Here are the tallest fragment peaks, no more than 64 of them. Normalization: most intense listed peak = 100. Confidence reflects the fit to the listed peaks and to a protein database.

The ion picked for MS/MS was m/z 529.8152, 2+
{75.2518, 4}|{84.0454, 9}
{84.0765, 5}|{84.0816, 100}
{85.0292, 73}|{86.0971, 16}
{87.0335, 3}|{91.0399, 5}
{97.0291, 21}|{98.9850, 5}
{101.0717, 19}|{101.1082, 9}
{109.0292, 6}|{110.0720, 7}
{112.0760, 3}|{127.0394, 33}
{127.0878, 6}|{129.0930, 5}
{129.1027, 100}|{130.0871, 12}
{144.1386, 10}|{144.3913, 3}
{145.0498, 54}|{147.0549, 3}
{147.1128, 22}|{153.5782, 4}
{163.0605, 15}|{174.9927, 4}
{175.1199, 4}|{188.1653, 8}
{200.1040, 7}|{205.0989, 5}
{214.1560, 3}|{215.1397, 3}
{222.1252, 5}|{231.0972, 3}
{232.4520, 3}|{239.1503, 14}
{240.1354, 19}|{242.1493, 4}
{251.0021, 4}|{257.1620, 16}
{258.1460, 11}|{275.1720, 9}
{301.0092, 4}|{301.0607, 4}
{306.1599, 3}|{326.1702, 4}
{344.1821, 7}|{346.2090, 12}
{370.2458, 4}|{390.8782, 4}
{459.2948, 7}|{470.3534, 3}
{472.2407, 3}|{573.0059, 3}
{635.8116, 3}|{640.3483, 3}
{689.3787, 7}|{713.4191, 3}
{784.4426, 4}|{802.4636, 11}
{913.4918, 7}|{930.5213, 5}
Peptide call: KQLTEIAQK
P(correct): 99%
Precursor error: +2.5 ppm | Intensity explained: 56% | Bond coverage: 7 of 8 | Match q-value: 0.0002 | Taxon: Nitrospira moscoviensis | Neutral mass: 1057.616 Da | Residues whose order the peaks leave open: T4-E5
Fragment assignments:
84.0454	E-H2O immonium
84.0816	K-NH3 immonium
86.0971	L/I immonium
101.0717	Q immonium
101.1082	a1
129.1027	y1-H2O
130.0871	y1-NH3
147.1128	y1
239.1503	b2-H2O
240.1354	b2-NH3
257.1620	b2
258.1460	y2-NH3
275.1720	y2
326.1702	int(LTE-H2O)
344.1821	int(LTE)
346.2090	y3
370.2458	b3
459.2948	y4
472.2407	int(QLTE)
689.3787	y6
713.4191	b6
784.4426	b7
802.4636	y7
913.4918	y8-NH3
930.5213	y8

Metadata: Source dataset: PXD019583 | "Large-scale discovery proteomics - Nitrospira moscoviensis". The material is from Nitrospira moscoviensis. Digested with trypsin. Mass spectrometer used: Q Exactive.